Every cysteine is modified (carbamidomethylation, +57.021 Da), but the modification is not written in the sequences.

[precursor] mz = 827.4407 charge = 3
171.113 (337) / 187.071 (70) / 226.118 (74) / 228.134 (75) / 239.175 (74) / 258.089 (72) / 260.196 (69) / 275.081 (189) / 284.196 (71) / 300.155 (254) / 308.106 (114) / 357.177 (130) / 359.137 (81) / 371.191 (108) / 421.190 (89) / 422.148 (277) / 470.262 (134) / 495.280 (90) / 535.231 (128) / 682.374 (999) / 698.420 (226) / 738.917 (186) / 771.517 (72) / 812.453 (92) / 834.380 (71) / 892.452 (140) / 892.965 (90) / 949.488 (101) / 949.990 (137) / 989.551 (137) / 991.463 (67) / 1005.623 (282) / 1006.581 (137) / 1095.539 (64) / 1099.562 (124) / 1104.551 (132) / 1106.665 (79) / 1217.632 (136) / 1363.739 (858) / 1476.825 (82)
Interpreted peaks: y(2) +IK (260.196); y(10) (1106.665); y(12) +PC (1363.739); y(12)^2+ (682.374); y(13) +L (1476.825); y(13)^2+ (738.917); y(14)^2+ +F (812.453); y(16)^2+ +NC (949.488); b(2) +VA (171.113); b(3) +I (284.196); b(5) +GE (470.262); b(10)-18 (1099.562); internal GE (187.071); internal LN (228.134); internal PC (258.089); internal NC (275.081); internal IGE (300.155); internal CF (308.106); internal ELN (357.177); internal PCT (359.137); internal AIGE (371.191); internal CFL (421.190); internal NCF (422.148); internal LNCF (535.231); y(16)^2+ iso1 (949.990)
Matches:
#1 VAIGELNCFLPCTPHGVIELIK (prob. 0.99)
Formula: C112H182N28O31S2 | Theoretical neutral mass: 2479.2967 Da | Precursor mass error: +1.4 ppm | Organism: Psylliodes chrysocephalus

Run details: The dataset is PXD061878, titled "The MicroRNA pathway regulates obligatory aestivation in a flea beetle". The sample derives from Psylliodes chrysocephalus. Experimental condition: material: whole body, adult females (pool of 4). Enzyme: trypsin. Precursors were fragmented using HCD; instrument: Q Exactive.